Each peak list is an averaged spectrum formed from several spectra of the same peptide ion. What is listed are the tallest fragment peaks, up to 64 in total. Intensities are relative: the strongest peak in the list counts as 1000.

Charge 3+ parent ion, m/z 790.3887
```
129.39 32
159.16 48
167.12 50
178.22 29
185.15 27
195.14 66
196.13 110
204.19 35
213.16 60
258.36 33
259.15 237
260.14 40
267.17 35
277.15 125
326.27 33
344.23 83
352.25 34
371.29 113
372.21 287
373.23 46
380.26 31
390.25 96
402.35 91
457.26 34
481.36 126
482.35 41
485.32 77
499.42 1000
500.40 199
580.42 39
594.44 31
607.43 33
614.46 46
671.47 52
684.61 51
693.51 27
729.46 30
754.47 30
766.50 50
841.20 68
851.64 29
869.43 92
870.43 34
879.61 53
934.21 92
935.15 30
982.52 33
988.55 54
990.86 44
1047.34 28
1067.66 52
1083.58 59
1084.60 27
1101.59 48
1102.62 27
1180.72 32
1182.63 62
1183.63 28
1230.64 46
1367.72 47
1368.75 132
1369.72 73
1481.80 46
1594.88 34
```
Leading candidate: EM(+15.99)LLWVTLHEIC(+57.02)VDDPPTGK, confident, 99%
PTMs: oxidation on M2 and carbamidomethylation on C12
Molecular formula: C105H165N25O33S2
Calculated mass: 2368.1443 Da
Matched intensity: 63%
Bond coverage: 13 of 19
Peak identities: 499.42 (y5); 372.21 (b3-H2O); 259.15 (b2-H2O); 500.40 (y5 isotope); 481.36 (y5-H2O); 277.15 (b2); 390.25 (b3); 869.43 (b14-H2O 2+); 934.21 (y16 2+); 402.35 (y4); 485.32 (b4-H2O); 841.20 (y15 2+); 988.55 (y9); 671.47 (b5-H2O); 684.61 (y12 2+); 1101.59 (y10); 159.16 (imm W); 1367.72 (y12); 614.46 (y6); 373.23 (b3-H2O isotope); 1230.64 (y11); 990.86 (y17 2+); 204.19 (y2); 729.46 (y7); 1047.34 (y18 2+); 1102.62 (y10 isotope)

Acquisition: The sample analysed here came from Zea mays. Fragmentation | HCD. Fragment tolerance: 0.5 m/z.